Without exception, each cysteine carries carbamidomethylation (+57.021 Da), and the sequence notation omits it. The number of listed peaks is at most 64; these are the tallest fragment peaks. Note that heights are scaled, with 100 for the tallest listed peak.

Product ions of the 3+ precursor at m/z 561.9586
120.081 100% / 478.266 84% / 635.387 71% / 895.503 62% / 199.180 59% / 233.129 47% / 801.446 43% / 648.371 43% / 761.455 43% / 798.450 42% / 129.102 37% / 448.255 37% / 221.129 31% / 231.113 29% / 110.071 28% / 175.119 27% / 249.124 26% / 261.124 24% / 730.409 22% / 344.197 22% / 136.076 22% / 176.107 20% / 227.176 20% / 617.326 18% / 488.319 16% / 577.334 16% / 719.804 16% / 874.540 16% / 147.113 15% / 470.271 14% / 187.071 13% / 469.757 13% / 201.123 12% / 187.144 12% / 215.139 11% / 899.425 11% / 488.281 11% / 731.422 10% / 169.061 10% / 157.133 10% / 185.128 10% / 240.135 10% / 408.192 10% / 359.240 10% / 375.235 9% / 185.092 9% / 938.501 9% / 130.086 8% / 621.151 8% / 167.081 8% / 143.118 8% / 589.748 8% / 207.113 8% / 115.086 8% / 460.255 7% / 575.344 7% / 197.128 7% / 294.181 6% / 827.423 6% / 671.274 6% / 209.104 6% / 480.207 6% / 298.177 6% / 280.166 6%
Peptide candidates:
* FNLADGTSFTLQELK	60%
Measured neutral mass: 1682.854 Da
Ions assigned: {"120.081": "immonium F", "129.102": "y1-H2O", "147.113": "y1", "731.422": "y6", "130.086": "y1-NH3"}

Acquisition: Protease: trypsin. Spectra were acquired by HCD fragmentation; the instrument was Orbitrap Exploris 480.